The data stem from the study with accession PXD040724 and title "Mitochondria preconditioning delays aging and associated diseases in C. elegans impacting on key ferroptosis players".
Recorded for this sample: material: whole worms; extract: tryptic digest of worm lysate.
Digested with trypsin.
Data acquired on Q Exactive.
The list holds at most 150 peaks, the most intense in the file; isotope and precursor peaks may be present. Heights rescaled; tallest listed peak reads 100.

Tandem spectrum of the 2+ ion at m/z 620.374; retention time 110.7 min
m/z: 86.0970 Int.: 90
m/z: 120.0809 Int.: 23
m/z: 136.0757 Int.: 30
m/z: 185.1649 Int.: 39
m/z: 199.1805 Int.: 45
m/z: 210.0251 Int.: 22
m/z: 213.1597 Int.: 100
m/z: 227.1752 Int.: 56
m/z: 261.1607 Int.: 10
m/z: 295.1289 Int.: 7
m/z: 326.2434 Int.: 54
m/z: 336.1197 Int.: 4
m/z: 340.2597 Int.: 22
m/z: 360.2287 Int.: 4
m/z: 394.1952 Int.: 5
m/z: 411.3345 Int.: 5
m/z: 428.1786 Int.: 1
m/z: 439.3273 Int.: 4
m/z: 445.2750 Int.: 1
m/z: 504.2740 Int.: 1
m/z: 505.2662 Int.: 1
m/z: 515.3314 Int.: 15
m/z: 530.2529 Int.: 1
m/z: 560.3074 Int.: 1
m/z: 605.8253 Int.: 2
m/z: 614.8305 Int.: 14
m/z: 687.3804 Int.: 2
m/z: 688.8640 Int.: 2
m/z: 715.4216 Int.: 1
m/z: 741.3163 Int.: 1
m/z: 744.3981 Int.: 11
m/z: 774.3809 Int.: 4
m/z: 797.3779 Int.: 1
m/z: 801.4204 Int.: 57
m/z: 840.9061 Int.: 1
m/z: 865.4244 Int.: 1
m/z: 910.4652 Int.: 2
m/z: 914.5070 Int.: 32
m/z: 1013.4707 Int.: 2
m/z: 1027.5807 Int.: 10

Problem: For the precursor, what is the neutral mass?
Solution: In daltons, 1238.733, from (m/z − 1.00728) × 2.

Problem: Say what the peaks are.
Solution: 515.3314 = y5 | 687.3804 = y7 +GD | 744.3981 = y8 +G | 801.4204 = y9 +G | 914.5070 = y10 +I | 1027.5807 = y11 +I | 213.1597 = b2 +VL | 326.2434 = b3 +I | 439.3273 = b4 +I | 185.1649 = a2 | 411.3345 = a4 | 199.1805 = internal-LI-CO | 227.1752 = internal-LI | 340.2597 = internal-LII | 86.0970 = immonium L/I

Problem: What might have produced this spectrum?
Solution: VLIIGGGDGGILR
ID confidence: 0.99

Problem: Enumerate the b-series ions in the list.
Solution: b2, b3 and b4.

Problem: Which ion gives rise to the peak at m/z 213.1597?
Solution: mz=213.1597; ion=b2; description=the first 2 residues (VL), charge 1+

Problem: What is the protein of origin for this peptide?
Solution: PABS domain-containing protein (spds-1, B4E3X6), residues 112 to 124.